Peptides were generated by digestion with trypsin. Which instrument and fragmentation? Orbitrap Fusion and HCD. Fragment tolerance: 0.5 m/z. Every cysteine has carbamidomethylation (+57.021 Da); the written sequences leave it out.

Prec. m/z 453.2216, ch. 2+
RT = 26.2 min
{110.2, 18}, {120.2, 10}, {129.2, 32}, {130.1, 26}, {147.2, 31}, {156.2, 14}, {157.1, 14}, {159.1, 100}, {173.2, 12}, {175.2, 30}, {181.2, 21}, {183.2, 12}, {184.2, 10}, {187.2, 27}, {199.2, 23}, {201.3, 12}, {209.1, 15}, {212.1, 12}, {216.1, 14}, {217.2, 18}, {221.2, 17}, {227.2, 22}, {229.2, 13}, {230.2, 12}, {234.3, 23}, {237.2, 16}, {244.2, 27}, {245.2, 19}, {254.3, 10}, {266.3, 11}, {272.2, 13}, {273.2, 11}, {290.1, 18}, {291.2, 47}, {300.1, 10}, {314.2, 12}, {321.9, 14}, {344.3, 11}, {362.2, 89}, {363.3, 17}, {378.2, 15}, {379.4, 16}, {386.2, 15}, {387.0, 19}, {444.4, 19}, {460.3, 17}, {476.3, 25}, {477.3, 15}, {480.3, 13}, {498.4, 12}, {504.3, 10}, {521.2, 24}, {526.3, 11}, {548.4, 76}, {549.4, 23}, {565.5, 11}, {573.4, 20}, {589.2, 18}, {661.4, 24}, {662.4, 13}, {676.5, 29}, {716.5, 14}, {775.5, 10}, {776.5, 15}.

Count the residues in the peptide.
Residues: 8.

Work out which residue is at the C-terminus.
Lysine (K)

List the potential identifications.
EDLWAGSK
Conf.: high

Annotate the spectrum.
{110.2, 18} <unknown>, {120.2, 10} <unknown>, {129.2, 32} <y1-H2O+>, {130.1, 26} <unknown>, {147.2, 31} <y1+>, {156.2, 14} <unknown>, {157.1, 14} <unknown>, {159.1, 100} <imm. W>, {173.2, 12} <unknown>, {175.2, 30} <unknown>, {181.2, 21} <unknown>, {183.2, 12} <unknown>, {184.2, 10} <unknown>, {187.2, 27} <unknown>, {199.2, 23} <unknown>, {201.3, 12} <unknown>, {209.1, 15} <unknown>, {212.1, 12} <unknown>, {216.1, 14} <y2-H2O+>, {217.2, 18} <a2+ or y2-NH3+>, {221.2, 17} <unknown>, {227.2, 22} <b2-H2O+>, {229.2, 13} <unknown>, {230.2, 12} <unknown>, {234.3, 23} <y2+>, {237.2, 16} <unknown>, {244.2, 27} <unknown>, {245.2, 19} <b2+>, {254.3, 10} <unknown>, {266.3, 11} <unknown>, {272.2, 13} <unknown>, {273.2, 11} <unknown>, {290.1, 18} <unknown>, {291.2, 47} <y3+>, {300.1, 10} <unknown>, {314.2, 12} <unknown>, {321.9, 14} <unknown>, {344.3, 11} <unknown>, {362.2, 89} <y4+>, {363.3, 17} <y4+ isotope>, {378.2, 15} <unknown>, {379.4, 16} <unknown>, {386.2, 15} <unknown>, {387.0, 19} <unknown>, {444.4, 19} <prec-H2O++>, {460.3, 17} <unknown>, {476.3, 25} <unknown>, {477.3, 15} <unknown>, {480.3, 13} <unknown>, {498.4, 12} <unknown>, {504.3, 10} <unknown>, {521.2, 24} <unknown>, {526.3, 11} <b4-H2O+>, {548.4, 76} <y5+>, {549.4, 23} <y5+ isotope>, {565.5, 11} <unknown>, {573.4, 20} <unknown>, {589.2, 18} <unknown>, {661.4, 24} <y6+>, {662.4, 13} <y6+ isotope>, {676.5, 29} <unknown>, {716.5, 14} <unknown>, {775.5, 10} <unknown>, {776.5, 15} <y7+>.